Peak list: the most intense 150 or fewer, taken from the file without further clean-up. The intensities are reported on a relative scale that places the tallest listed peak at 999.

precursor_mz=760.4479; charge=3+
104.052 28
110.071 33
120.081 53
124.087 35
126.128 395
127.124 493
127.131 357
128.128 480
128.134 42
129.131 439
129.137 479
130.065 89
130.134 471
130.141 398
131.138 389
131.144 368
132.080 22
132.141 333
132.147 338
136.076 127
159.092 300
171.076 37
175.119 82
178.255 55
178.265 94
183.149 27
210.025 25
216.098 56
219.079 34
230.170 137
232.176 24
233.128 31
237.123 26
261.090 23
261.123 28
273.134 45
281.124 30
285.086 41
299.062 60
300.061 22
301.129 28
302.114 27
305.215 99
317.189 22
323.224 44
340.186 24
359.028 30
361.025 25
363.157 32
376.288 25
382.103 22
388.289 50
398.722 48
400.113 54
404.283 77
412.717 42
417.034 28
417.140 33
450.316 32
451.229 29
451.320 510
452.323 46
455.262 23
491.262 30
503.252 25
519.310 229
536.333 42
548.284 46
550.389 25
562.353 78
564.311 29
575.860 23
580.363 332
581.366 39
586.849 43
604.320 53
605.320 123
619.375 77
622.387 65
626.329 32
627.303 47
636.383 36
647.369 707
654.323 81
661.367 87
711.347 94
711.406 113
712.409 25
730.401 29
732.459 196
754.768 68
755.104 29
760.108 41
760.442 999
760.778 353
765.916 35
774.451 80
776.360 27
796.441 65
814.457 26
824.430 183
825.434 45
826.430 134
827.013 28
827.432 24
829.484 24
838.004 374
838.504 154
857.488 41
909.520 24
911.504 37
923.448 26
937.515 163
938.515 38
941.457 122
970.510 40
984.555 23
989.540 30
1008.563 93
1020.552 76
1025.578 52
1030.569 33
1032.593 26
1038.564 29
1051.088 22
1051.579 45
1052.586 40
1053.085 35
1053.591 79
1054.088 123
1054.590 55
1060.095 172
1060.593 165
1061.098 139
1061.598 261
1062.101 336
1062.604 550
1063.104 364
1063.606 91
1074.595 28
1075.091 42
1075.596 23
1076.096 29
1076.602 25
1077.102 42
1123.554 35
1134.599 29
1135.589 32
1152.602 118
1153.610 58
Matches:
1. (+304.21)-GQDIK(+304.21)VPPPLPQFGR + a sodium ion in place of a proton (+21.982 Da) (site open) [30%]
Neutral mass: 2278.322 Da
Peak labels: 760.442 parent 3+, 127.124 reporter, 128.128 reporter, 129.137 reporter, 130.134 reporter, 129.131 reporter, 130.141 reporter, 126.128 reporter, 131.138 reporter, 131.144 reporter, 127.131 reporter, 760.778 parent 3+ iso1, 132.147 reporter, 132.141 reporter, 305.215 tag ion, 1008.563 y9, 175.119 y1, 754.768 parent-NH3 3+, 604.320 y5, 120.081 imm. F, 627.303 b3, 586.849 b5 2+, 128.134 reporter, 911.504 y8, 636.383 b6 2+, 755.104 parent-NH3 3+ iso1, 827.013 y12 2+, 814.457 y7

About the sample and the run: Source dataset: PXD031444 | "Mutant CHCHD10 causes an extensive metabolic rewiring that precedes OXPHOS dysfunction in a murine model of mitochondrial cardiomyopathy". This one is from Mus musculus. Recorded for this sample: material: heart. enzyme=trypsin. Spectra were recorded on Orbitrap Fusion Lumos using HCD fragmentation.